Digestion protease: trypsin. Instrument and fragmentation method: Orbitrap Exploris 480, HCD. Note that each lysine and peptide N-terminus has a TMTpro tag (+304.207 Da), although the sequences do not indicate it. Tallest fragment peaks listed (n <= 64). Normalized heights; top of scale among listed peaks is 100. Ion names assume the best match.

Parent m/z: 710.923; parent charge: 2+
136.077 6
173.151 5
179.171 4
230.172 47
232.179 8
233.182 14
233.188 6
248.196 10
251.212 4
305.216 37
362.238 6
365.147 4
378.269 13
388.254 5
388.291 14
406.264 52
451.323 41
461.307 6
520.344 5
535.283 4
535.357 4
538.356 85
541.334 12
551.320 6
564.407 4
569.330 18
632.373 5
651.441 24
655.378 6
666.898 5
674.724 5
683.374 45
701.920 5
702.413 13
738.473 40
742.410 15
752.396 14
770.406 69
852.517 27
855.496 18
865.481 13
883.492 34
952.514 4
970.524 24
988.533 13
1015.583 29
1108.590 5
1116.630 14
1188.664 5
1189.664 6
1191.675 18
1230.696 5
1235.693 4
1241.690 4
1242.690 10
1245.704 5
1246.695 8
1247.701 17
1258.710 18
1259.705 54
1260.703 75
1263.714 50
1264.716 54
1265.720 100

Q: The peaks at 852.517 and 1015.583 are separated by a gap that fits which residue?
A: The residue mass of tyrosine (Y) is 163.063, which matches the gap of 163.066.

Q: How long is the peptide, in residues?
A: Peptide length = 7 residues.

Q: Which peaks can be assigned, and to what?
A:
136.077 imm. Y
305.216 whole tag
365.147 internal-YNS
378.269 a1
406.264 b1
451.323 y1
520.344 y2-18
538.356 y2
541.334 a2
551.320 b2-18
569.330 b2
651.441 y3
655.378 a3
683.374 b3
701.920 p-18^2
702.413 p-17^2
738.473 y4
742.410 a4
752.396 b4-18
770.406 b4
852.517 y5
855.496 a5
865.481 b5-18
883.492 b5
952.514 b6-18
970.524 b6
1015.583 y6

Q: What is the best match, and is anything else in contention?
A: {"TYNSISK": "99%"}

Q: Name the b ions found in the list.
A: b1, b2, b3, b4, b5 and b6.

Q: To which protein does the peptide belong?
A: Gamma-aminobutyric acid receptor subunit alpha-5 (Gabra5, Q8BHJ7), residues 419 to 425.

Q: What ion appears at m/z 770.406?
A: That's b4 at m/z 770.406, in other words the first 4 residues (TYNS), charge 1+.

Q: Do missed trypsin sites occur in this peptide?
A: No site was missed.